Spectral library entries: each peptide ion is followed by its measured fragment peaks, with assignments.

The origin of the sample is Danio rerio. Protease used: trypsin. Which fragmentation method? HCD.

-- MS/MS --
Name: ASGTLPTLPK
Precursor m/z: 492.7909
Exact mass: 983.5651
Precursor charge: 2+
113.071|15
129.102|7 "y_1-H2O+"
131.082|47 "a_2+"
141.066|9 "b_2-H2O+"
147.113|10 "y_1+"
159.077|35 "b_2+"
181.098|10 "internal PT-H2O"
187.144|4
198.088|13 "b_3-H2O+"
199.108|7 "internal PT"
226.155|13 "y_2-H2O+"
228.098|9 "internal SGT-H2O"
244.166|73 "y_2+"
246.109|9 "internal SGT"
254.150|7
272.125|5
278.179|7 "y_5++"
294.182|14 "internal TLP-H2O"
299.136|13 "b_4-H2O+"
312.192|12 "internal TLP"
313.187|8
317.146|7 "b_4+"
341.183|8
357.250|11 "y_3+"
384.225|5
404.751|5 "y_8-H2O++"
412.220|5 "b_5-H2O+"
448.267|5 "y_9-H2O++"
452.251|4
458.298|5 "y_4+"
537.341|8 "y_5-H2O+"
555.351|100 "y_5+"
565.336|9
583.346|4
668.435|25 "y_6+"
769.484|8 "y_7+"
808.493|6 "y_8-H2O+"
826.505|37 "y_8+"
895.527|4 "y_9-H2O+"
913.537|11 "y_9+"
Reliability: confident